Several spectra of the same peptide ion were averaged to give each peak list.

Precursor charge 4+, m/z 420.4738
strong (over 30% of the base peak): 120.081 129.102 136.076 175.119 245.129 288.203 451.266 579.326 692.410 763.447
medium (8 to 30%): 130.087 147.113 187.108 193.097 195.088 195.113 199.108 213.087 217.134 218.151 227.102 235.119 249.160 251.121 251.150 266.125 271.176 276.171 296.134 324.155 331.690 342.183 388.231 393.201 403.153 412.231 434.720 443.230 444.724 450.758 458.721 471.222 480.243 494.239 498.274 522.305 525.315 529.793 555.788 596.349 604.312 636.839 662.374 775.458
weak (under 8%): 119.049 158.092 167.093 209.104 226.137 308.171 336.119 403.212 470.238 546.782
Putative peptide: MFKDVTGHAIGAYIR [near certain]
PTMs: none
Molecular formula: C76H119N21O20S
Calculated monoisotopic mass: 1677.8661 Da
Matched intensity: 51%
Bond coverage: 10 of 14
Order not fixed by the main ion series: M1-K3, D4-V5, T6-G7
Fragment annotation:
* 120.081 = immonium F
* 136.076 = immonium Y
* 579.326 = y(5)
* 288.203 = y(2)
* 451.266 = y(3)
* 175.119 = y(1)
* 763.447 = y(7)
* 692.410 = y(6)
* 458.721 = b(8)++
* 251.121 = a(2)
* 636.839 = y(12)++
* 494.239 = b(9)++
* 195.088 = int GH
* 522.305 = y(4)
* 529.793 = y(10)++
* 450.758 = y(8)++
* 271.176 = y(2)-NH3
* 266.125 = int GHA
* 296.134 = int TGH
* 276.171 = int FK
* 167.093 = int GH-CO
* 158.092 = y(1)-NH3
* 226.137 = y(3)++
* 209.104 = int HA

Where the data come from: The sample comes from Escherichia coli. Fragmentation method: HCD.